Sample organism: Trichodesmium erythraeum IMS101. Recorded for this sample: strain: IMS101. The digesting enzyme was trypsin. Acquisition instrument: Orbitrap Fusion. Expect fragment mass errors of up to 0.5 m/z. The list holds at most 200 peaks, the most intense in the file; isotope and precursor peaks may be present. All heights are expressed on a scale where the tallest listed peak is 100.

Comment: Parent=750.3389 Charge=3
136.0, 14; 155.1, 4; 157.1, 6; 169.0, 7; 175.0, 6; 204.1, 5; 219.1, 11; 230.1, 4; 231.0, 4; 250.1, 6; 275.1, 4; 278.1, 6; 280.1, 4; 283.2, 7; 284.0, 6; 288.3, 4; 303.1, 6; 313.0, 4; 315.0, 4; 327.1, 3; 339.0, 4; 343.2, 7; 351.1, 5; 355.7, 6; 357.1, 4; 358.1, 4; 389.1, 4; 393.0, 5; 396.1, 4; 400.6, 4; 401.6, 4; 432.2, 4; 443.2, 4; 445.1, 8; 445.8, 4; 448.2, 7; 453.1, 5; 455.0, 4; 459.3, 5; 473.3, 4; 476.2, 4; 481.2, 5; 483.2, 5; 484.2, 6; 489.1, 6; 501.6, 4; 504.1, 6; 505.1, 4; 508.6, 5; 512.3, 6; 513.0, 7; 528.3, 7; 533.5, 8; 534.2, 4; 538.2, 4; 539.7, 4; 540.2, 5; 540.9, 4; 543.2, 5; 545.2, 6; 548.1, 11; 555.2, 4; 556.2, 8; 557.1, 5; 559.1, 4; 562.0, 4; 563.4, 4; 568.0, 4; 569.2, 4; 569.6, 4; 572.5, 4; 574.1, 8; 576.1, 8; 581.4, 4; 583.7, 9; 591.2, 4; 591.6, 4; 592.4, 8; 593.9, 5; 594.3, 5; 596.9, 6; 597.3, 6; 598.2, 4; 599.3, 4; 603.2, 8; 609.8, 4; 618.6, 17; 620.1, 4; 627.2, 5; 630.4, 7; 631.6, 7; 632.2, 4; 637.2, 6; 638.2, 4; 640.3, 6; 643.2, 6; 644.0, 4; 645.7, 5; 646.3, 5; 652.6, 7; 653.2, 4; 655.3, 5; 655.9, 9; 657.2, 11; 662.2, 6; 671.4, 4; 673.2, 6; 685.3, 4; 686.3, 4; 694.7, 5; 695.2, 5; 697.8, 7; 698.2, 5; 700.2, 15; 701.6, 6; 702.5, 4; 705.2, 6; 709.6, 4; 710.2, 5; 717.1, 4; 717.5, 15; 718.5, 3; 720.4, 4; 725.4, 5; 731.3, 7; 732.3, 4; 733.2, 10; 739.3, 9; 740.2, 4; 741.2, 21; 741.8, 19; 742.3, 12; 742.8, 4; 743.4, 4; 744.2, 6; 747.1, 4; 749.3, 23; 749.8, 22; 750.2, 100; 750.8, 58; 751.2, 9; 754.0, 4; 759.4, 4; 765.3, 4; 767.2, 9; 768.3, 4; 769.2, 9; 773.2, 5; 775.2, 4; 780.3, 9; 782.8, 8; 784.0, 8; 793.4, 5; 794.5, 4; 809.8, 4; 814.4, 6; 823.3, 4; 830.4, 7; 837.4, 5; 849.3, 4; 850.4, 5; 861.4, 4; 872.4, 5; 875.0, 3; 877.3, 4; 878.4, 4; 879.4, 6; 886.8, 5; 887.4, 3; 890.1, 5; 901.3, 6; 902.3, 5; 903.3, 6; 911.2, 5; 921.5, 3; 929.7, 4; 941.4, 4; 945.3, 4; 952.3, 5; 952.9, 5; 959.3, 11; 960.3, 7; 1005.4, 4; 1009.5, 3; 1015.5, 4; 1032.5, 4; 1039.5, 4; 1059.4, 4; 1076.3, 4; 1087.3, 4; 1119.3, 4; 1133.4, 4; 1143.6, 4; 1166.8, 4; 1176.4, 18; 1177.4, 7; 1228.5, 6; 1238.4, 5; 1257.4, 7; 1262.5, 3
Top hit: DMVHISHGPVGC(cam)GYYSWAGR
Confidence: confident, 99%
PTMs: carbamidomethylation on C12; Elemental formula: C99H141N29O28S2; Share of listed intensity explained: 11%; Bond coverage: 12 of 19; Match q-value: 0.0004; Source protein: Nitrogenase protein alpha chain (nifD, O84929); Location: 75-94; Taxon: Trichodesmium erythraeum; Measured neutral mass: 2247.995 Da; Order not shown by the fragments: D1-V3, I5-G8, P9-V10, G13-Y14
Peaks accounted for:
- 136.0: immonium Y
- 175.0: y1
- 219.1: a2
- 303.1: y3
- 483.2: b4
- 489.1: y4
- 576.1: y5
- 645.7: b12²⁺
- 739.3: y6
- 740.2: y6 13C
- 837.4: b15²⁺
- 877.3: b8
- 952.3: y17²⁺
- 959.3: y8
- 960.3: y8 13C
- 1009.5: b18²⁺
- 1119.3: y9
- 1176.4: y10
- 1177.4: y10 13C